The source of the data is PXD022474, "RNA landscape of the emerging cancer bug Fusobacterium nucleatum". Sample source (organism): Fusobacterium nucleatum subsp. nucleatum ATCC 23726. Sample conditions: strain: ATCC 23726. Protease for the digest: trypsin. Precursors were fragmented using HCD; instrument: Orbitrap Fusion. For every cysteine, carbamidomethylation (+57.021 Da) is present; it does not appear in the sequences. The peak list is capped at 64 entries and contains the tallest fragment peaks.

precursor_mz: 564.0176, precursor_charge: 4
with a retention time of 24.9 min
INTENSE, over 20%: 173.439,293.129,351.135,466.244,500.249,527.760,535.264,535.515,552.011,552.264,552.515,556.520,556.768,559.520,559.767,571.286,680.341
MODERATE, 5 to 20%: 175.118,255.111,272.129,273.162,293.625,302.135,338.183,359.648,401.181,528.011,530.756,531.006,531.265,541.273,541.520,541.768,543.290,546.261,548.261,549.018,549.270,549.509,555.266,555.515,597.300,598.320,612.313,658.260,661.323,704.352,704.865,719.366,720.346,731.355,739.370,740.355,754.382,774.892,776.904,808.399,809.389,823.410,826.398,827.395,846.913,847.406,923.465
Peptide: DREVAPAWRPNGSVDVQYR + a calcium ion in place of two protons (+37.947 Da) (site open)
Certainty: good
Taxon: Fusobacterium nucleatum
Peak assignments: y1 (175.118); b2-NH3 (255.111); y2 (338.183); y5-NH3++ (351.135); y5++ (359.648); b3 (401.181); y3 (466.244); b4 (500.249); y18++++ (535.264); y18++++ M+1 (535.515); b9++ (541.273); a5 (543.290); p-H2O++++ (559.520); p-NH3++++ (559.767); b5 (571.286); y17+++ (661.323); b7 (739.370)